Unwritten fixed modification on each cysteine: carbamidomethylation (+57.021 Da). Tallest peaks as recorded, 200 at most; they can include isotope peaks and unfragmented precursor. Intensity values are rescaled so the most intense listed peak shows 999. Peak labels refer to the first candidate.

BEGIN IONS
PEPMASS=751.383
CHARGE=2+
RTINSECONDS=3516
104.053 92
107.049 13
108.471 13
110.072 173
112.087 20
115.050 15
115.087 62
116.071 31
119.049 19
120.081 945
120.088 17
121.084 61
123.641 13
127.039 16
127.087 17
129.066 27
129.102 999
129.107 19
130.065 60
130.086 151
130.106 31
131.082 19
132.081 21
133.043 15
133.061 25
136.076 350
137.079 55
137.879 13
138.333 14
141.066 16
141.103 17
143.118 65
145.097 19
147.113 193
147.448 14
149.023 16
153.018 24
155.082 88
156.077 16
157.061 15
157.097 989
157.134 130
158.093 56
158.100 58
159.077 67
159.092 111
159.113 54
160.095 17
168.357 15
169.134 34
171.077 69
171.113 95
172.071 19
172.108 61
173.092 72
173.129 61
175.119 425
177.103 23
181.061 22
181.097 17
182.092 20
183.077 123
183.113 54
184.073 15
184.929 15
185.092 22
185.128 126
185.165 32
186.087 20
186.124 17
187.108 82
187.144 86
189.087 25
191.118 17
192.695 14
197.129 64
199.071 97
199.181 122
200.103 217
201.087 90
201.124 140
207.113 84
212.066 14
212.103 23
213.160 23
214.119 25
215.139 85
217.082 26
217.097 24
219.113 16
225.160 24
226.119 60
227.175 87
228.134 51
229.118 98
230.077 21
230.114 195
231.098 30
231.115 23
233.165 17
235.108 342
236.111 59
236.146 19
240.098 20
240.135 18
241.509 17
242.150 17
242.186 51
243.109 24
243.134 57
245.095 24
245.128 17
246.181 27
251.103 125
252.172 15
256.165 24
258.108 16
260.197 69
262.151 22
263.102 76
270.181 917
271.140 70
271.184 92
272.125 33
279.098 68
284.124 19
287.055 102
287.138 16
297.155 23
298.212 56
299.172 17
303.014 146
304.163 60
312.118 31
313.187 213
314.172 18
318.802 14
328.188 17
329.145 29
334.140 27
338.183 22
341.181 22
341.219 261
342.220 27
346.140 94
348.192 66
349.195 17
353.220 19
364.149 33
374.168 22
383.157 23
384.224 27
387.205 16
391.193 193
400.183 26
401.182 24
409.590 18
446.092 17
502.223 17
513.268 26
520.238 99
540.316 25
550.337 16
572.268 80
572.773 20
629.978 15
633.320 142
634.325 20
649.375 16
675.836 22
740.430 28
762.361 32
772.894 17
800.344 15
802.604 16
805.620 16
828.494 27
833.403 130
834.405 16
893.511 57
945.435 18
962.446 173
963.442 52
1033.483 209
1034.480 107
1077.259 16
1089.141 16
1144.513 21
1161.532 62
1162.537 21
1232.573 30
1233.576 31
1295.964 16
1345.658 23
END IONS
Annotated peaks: Imm-R-NH3 = 112.09 | a1 = 129.10 | b1 = 157.10 | internal-LA-CO = 157.13 | y1-NH3 = 158.09 | b1 isotope = 158.10 | internal-AQ-CO = 172.11 | internal-AE-CO = 173.09 | y1 = 175.12 | internal-AE-H2O = 183.08 | internal-LA = 185.13 | internal-ES-CO = 189.09 | internal-ES-H2O = 199.07 | internal-AQ = 200.10 | internal-AE = 201.09 | internal-EL-CO = 215.14 | internal-ES = 217.08 | a2 = 242.19 | internal-EL = 243.13 | b2-H2O = 252.17 | b2 = 270.18 | internal-AQA = 271.14 | b2 isotope = 271.18 | internal-AEA = 272.13 | y2-NH3 = 287.14 | y2 = 304.16 | internal-LAQ = 313.19 | internal-AEL = 314.17 | internal-QAE = 329.15 | b3 = 341.22 | b3 isotope = 342.22 | y3-NH3 = 374.17 | internal-LAQA = 384.22 | y3 = 391.19 | internal-AQAE = 400.18 | y4-H2O = 502.22 | y4 = 520.24 | b5 = 540.32 | y10-H2O(2+) = 572.27 | y10-H2O(2+) isotope = 572.77 | y5 = 633.32 | y5 isotope = 634.33 | y6 = 762.36 | y7 = 833.40 | y7 isotope = 834.41 | y8 = 962.45 | y8 isotope = 963.44 | y9 = 1033.48 | y9 isotope = 1034.48 | y10-NH3 = 1144.51 | y10 = 1161.53 | y10 isotope = 1162.54 | y11 = 1232.57 | y11 isotope = 1233.58 | y12 = 1345.66
Possible sequences:
1. [+43.0058]-ILAQAEAELESER (prob. 90%)
Modified residues: carbamylation on the N-terminus
Molecular formula: C62H104N18O25
Theoretical neutral mass: 1500.7420 Da
Bond coverage: 12 of 12
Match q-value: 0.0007
Observed mass: 1500.751 Da

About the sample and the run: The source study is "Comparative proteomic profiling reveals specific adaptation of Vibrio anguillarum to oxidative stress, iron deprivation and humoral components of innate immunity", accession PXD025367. This sample is of Vibrio anguillarum origin. The study examines how the fish pathogen Vibrio anguillarum adapts its proteome to conditions mimicking vibriosis: growth phase, oxidative stress, iron limitation and exposure to salmon serum (complement). Cell pellets and secretomes were profiled by label-free proteomics. Protease for the digest: trypsin. For these measurements the instrument was Q Exactive and fragmentation was done by HCD.